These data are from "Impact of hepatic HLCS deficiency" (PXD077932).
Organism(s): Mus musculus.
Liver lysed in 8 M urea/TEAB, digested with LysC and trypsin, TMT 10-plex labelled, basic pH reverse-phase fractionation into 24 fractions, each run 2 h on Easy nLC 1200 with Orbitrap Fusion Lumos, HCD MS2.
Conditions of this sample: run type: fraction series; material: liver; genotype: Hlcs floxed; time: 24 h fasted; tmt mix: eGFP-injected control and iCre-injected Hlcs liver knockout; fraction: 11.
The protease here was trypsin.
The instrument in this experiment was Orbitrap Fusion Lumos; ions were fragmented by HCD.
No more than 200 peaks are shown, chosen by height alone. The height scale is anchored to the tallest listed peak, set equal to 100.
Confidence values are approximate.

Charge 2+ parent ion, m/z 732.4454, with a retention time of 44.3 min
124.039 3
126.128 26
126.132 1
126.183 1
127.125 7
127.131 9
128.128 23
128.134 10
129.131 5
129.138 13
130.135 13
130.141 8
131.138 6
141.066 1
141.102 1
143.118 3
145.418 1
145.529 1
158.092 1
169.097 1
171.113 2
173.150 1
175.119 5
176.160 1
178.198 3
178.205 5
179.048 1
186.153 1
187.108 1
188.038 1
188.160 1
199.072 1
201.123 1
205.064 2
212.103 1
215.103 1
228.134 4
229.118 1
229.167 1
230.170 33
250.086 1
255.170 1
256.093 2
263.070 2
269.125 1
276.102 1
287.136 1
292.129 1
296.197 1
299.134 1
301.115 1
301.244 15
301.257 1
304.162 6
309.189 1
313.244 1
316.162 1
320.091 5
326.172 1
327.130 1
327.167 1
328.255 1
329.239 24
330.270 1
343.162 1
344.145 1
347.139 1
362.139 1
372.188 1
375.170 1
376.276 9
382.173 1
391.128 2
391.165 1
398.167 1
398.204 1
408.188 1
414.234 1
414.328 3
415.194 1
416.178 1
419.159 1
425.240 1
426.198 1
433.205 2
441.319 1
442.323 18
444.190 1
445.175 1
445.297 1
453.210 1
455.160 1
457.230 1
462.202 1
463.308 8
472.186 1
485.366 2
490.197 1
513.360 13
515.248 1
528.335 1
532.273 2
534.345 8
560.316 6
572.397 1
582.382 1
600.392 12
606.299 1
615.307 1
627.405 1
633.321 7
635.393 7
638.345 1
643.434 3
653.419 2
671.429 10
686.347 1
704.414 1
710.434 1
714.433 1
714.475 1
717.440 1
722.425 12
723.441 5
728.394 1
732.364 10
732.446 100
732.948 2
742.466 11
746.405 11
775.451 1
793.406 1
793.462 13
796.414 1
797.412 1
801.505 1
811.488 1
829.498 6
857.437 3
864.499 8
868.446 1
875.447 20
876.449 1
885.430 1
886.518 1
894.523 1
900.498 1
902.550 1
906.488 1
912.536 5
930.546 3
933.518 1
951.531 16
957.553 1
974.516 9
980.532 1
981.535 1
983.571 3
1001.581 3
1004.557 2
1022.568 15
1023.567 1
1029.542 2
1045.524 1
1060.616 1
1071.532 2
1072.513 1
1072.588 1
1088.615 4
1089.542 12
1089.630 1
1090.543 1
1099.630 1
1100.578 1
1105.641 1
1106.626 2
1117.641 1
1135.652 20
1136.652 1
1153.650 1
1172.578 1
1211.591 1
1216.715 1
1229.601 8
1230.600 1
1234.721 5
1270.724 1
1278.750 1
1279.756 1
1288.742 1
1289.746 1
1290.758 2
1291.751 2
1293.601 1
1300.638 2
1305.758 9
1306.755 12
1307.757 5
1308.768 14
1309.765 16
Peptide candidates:
- (+229.16)-VLASAASTASK(+229.16), probability 0.99
Modified residues: a TMT 6/10/11-plex tag on the N-terminus and a TMT 6/10/11-plex tag on K11
Elemental formula: C58[13C]8H116N14[15N]2O20
Theoretical neutral mass: 1462.8761 Da
Precursor mass error: +0.1 ppm
Protein: Solute carrier organic anion transporter family member 2B1 (Slco2b1, Q8BXB6)
Location: 306-316
Measured neutral mass: 1462.876 Da
Residues the ladder does not order: none
Fragment assignments: 376.276 y1, 463.308 y2, 534.345 y3, 635.393 y4, 722.425 y5, 793.462 y6, 864.499 y7, 951.531 y8, 1022.568 y9, 1135.652 y10, 329.239 b1, 442.323 b2, 513.360 b3, 600.392 b4, 671.429 b5, 742.466 b6, 829.498 b7, 930.546 b8, 1001.581 b9, 1088.615 b10, 445.297 y2-H2O, 704.414 y5-H2O, 775.451 y6-H2O, 933.518 y8-H2O, 1004.557 y9-H2O, 1117.641 y10-H2O, 582.382 b4-H2O, 653.419 b5-H2O, 811.488 b7-H2O, 912.536 b8-H2O, 983.571 b9-H2O, 301.244 a1, 414.328 a2, 485.366 a3, 572.397 a4, 643.434 a5, 714.475 a6, 801.505 a7, 902.550 a8, 1060.616 a10, 723.441 p-H2O^2, 732.446 p^2, 230.170 intact tag, 126.128 reporter, 126.132 reporter, 127.125 reporter, 127.131 reporter, 128.128 reporter, 128.134 reporter, 129.131 reporter, 129.138 reporter, 130.135 reporter, 130.141 reporter, 131.138 reporter, 732.948 p^2 iso1, 1023.567 y9 iso1, 1136.652 y10 iso1